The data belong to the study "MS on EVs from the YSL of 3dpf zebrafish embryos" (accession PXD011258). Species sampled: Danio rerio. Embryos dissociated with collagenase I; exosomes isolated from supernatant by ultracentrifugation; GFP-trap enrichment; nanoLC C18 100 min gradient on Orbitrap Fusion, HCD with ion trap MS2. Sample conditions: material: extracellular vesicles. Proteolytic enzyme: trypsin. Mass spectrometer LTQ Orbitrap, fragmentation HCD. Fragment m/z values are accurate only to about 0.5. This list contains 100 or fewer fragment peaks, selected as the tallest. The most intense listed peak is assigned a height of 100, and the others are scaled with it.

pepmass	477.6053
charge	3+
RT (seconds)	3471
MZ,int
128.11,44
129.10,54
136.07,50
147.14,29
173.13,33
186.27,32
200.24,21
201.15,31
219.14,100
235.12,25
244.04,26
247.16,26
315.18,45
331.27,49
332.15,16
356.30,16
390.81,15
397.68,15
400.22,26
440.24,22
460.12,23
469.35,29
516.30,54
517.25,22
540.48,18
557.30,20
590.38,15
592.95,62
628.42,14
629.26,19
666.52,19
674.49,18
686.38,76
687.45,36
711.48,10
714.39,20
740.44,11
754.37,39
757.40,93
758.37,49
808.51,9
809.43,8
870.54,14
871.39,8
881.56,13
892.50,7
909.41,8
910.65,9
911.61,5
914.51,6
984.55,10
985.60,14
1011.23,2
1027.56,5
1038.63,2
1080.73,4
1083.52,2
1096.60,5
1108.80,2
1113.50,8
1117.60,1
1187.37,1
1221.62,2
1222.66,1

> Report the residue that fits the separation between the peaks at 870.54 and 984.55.
For a gap of 114.01, the match is asparagine (N), with residue mass 114.04.

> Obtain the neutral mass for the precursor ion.
M = (m/z − 1.00728) × 3 = 1429.794 Da.

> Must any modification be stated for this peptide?
None.

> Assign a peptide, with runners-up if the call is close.
  VFAENIAGIGKPSK: 0.99

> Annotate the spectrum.
y1: 147.14
y3: 331.27
y5: 516.30
y6: 629.26
y6++: 315.18
y7: 686.38
y8: 757.40
y9: 870.54
y10: 984.55
y11: 1113.50
y11++: 557.30
y12++: 592.95
y13++: 666.52
b2: 247.16
b6: 674.49
y1-H2O: 129.10
y8-NH3: 740.44
y11-NH3: 1096.60
b12-H2O++: 590.38
a2: 219.14
y5 isotope: 517.25
y7 isotope: 687.45
y8 isotope: 758.37
y9 isotope: 871.39